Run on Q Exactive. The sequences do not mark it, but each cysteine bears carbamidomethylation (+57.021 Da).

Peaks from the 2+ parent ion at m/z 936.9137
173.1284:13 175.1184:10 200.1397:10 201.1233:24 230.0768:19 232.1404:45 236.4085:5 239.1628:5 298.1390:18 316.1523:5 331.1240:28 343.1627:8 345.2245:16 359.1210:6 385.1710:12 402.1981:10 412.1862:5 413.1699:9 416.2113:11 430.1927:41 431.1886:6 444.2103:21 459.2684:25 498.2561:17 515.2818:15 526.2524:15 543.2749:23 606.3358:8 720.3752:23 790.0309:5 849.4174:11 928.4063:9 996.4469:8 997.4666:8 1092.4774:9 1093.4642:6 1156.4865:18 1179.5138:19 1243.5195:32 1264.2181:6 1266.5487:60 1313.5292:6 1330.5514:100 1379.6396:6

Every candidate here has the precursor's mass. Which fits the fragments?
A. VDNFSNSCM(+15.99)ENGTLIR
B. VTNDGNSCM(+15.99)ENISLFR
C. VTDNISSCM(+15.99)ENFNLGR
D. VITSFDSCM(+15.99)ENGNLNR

Final answer: C, VTDNISSCM(+15.99)ENFNLGR. Per candidate, the matched b and y ions number 1 for A, 3 for B, 14 for C and 1 for D.

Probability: 0.99
Labelled peaks: 173.1284 = a_2, 175.1184 = y_1, 201.1233 = b_2, 230.0768 = internal-DN, 232.1404 = y_2, 298.1390 = b_3-H2O, 316.1523 = b_3, 331.1240 = internal-TDN, 343.1627 = internal-DNI, 345.2245 = y_3, 402.1981 = a_4, 412.1862 = b_4-H2O, 413.1699 = b_4-NH3, 430.1927 = b_4, 431.1886 = b_4 M+1, 444.2103 = internal-TDNI, 459.2684 = y_4, 515.2818 = a_5, 526.2524 = b_5-NH3, 543.2749 = b_5, 606.3358 = y_5, 720.3752 = y_6, 849.4174 = y_7, 928.4063 = parent-NH3^2, 1092.4774 = y_9-CH4SO, 1093.4642 = y_9-CH4SO M+1, 1156.4865 = y_9, 1179.5138 = y_10-CH4SO, 1243.5195 = y_10, 1266.5487 = y_11-CH4SO, 1313.5292 = y_11-NH3, 1330.5514 = y_11, 1379.6396 = y_12-CH4SO